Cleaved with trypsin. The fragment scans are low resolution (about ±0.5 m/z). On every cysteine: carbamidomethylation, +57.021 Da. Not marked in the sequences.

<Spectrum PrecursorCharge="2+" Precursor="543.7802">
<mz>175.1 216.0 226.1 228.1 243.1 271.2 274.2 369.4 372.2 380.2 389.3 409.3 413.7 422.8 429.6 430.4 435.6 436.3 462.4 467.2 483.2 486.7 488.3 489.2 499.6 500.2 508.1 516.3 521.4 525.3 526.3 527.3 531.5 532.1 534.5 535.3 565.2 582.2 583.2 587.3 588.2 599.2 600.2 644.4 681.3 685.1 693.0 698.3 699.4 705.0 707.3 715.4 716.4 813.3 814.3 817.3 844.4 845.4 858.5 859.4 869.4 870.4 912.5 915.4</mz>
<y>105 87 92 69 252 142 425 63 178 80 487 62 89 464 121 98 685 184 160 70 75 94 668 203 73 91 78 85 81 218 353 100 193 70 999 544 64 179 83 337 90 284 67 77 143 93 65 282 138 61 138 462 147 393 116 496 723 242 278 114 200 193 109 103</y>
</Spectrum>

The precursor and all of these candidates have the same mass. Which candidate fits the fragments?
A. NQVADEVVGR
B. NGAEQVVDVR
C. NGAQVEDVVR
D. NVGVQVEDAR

The answer is B, NGAEQVVDVR. Count of matched b and y ions: 7 for A, 17 for B, 12 for C and 4 for D.

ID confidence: 99%
Assignments: y1 at 175.1; b3-NH3 at 226.1; b3 at 243.1; y2 at 274.2; b4 at 372.2; y3 at 389.3; y7 2+ at 422.8; b5-NH3 at 483.2; y4 at 488.3; y4 isotope at 489.2; b5 at 500.2; prec-H2O 2+ at 534.5; b6-NH3 at 582.2; b6-NH3 isotope at 583.2; y5 at 587.3; y5 isotope at 588.2; b6 at 599.2; b6 isotope at 600.2; b7-NH3 at 681.3; b7 at 698.3; b7 isotope at 699.4; y6 at 715.4; y6 isotope at 716.4; b8 at 813.3; b8 isotope at 814.3; y7 at 844.4; y7 isotope at 845.4; b9 at 912.5; y8 at 915.4